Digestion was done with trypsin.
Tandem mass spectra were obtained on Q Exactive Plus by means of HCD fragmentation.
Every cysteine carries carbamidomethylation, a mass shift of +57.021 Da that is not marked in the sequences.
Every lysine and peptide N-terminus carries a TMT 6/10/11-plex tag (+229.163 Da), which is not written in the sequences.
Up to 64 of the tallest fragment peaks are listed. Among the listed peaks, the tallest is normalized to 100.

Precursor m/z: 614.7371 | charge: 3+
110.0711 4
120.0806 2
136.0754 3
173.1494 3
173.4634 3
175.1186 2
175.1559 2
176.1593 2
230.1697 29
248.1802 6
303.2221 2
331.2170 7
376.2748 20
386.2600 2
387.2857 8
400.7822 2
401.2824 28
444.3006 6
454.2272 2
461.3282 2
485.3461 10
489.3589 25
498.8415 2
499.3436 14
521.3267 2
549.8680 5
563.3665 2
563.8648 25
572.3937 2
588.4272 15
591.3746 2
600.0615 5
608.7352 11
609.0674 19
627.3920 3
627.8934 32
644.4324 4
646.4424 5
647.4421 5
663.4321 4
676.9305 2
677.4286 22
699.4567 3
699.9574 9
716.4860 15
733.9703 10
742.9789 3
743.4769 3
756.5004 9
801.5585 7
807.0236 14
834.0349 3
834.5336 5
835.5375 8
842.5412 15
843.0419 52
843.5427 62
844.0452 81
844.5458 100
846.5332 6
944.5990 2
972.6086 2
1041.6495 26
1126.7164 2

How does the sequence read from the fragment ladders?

The precursor m/z of 614.7371 at charge 3+ translates to a neutral mass of 1841.189 Da.

Take water plus a proton (19.018) as the start and read the y series from the C-terminus:
y1 376.2748: +357.2570 = K(+229.16)
y2 489.3589: +113.0841 = L/I
y3 588.4272: +99.0683 = V
y4 716.4860: +128.0588 = Q
y6 944.5990: +228.1130 = a gap (could be D + L/I, or E + V, or M + P, in either order)
y7 1041.6495: +97.0505 = P
From the final y ion to the whole peptide (MH+): 800.55 = a stretch of undetermined residues

b fragments, read from the N-terminus, starting with one proton (1.007):
b1 331.2170: +330.2097 = T with the terminal +229.16
b2 444.3006: +113.0836 = L/I
b3 801.5585: +357.2579 = K(+229.16)
b? 1126.7164: +325.1579 = a stretch of undetermined residues

Together the steps give TLKP[228.1130]QVLK, with each open stretch written as its mass. Each L may be isoleucine.

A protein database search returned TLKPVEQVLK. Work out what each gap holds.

VE accounts for the 228.1130 gap (calc. 228.111).
The whole peptide comes to 1841.196 Da, against 1841.189 measured.

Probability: 99%
Marked peaks:
- 230.1697: whole tag
- 303.2221: a(1)
- 331.2170: b(1)
- 376.2748: y(1)
- 401.2824: b(3)²⁺
- 444.3006: b(2)
- 454.2272: internal PVEQ
- 489.3589: y(2)
- 499.3436: b(5)²⁺
- 521.3267: y(7)²⁺
- 563.8648: b(6)²⁺
- 588.4272: y(3)
- 608.7352: p-H2O³⁺
- 609.0674: p-NH3³⁺
- 627.8934: b(7)²⁺
- 677.4286: b(8)²⁺
- 699.4567: y(4)-NH3
- 699.9574: y(8)²⁺
- 716.4860: y(4)
- 733.9703: b(9)²⁺
- 756.5004: y(9)²⁺
- 801.5585: b(3)
- 944.5990: y(6)
- 1041.6495: y(7)
- 1126.7164: b(6)